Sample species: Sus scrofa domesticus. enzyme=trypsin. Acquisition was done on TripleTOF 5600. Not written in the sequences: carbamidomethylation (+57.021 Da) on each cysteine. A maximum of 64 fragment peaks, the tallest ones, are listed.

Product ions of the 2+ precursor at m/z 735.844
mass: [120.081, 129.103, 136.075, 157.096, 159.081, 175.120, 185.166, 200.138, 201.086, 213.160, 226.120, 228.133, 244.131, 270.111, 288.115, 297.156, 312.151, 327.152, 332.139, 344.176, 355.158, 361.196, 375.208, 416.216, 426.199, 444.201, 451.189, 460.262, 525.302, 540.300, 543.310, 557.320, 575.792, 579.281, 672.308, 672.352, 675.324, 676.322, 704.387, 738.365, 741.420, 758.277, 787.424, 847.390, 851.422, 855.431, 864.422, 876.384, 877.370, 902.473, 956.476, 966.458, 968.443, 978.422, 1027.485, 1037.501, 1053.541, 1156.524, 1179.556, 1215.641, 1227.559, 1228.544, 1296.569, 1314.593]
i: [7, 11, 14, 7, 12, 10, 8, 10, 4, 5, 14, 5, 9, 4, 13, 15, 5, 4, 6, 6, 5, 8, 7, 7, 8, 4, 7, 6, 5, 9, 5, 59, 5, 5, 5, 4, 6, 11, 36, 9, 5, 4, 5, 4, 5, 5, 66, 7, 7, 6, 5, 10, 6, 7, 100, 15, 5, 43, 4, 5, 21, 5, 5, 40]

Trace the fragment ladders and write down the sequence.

Charge 2+ and m/z 735.844 put the neutral mass of the precursor at 1469.673 Da.

y ions: C-terminus first, starting mass water plus a proton (19.018):
y1 175.120: +156.102 = R
y2 361.196: +186.076 = W
y3 460.262: +99.066 = V
y4 557.320: +97.058 = P
y5 704.387: +147.067 = F
y6 864.422: +160.035 = C(+57.02)
y7 1027.485: +163.063 = Y
y8 1156.524: +129.039 = E
y9 1227.559: +71.035 = A
y10 1314.593: +87.034 = S
Step from the final y ion to the whole peptide (MH+): 156.09 = perhaps R, or G + V (order unknown)

b-ion series, N-terminus onward, starting at 1.007 (a proton):
b? 157.096: +156.089 = perhaps R, or G + V (order unknown)
b? 244.131: +87.035 = S
b? 444.201: +200.070 = perhaps A + E (order unknown)
b? 1296.569: +852.368 = a gap of unknown composition
The whole peptide (MH+ - H2O) lies 156.10 above the last b ion, matching R

The steps fix <156.089>SAEYCFPVWR, where a mass stands for residues that they leave open.

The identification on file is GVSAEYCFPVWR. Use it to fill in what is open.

156.089: GV, 156.090 by calculation
The peptide's calculated mass is 1469.676 Da.

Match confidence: very high
Assignments: y7 1027.49 | y6 864.42 | y4 557.32 | y8 1156.52 | y10 1314.59 | y5 704.39 | y9 1227.56 | b4-H2O 297.16 | imm Y 136.08 | b3-H2O 226.12 | a2 129.10 | y1 175.12 | y4-NH3 540.30 | b3 244.13 | b5-H2O 426.20 | y2 361.20 | b2 157.10 | imm F 120.08 | a5 416.22 | y3 460.26 | y2-NH3 344.18 | b11 1296.57 | b5 444.20 | y6-NH3 847.39 | int AE 201.09